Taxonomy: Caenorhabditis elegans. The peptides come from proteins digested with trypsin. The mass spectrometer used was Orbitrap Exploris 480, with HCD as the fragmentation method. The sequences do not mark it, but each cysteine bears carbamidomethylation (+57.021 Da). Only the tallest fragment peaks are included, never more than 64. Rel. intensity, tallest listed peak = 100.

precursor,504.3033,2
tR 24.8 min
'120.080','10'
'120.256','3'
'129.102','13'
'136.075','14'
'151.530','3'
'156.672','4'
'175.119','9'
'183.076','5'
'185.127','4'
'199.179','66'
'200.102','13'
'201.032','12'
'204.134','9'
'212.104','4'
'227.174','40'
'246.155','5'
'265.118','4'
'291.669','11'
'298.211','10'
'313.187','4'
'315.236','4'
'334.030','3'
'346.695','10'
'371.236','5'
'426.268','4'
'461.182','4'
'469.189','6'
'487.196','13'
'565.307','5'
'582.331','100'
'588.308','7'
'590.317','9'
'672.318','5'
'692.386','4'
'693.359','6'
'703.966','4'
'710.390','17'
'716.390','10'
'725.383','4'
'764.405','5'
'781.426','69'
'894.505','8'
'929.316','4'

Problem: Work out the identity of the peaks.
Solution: 175.119 -> y1; 371.236 -> y3; 582.331 -> y5; 291.669 -> y5^2; 710.390 -> y6; 781.426 -> y7; 894.505 -> y8; 227.174 -> b2; 298.211 -> b3; 426.268 -> b4; 565.307 -> y5-NH3; 693.359 -> y6-NH3; 764.405 -> y7-NH3; 199.179 -> a2; 185.127 -> LA internal; 200.102 -> AQ internal; 313.187 -> LAQ internal

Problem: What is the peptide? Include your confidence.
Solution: LLAQPNPVR
Confidence in the match: 99%

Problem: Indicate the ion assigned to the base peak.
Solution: Ion y5 is the peak at m/z 582.331: the last 5 residues (PNPVR), charge 1+.

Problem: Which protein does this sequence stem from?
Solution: Retinol dehydrogenase 13 (dhs-24, Q9U1Y6), residues 174 to 182.

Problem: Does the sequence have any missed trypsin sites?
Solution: No.

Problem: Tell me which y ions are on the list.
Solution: y1, y3, y5, y6, y7 and y8.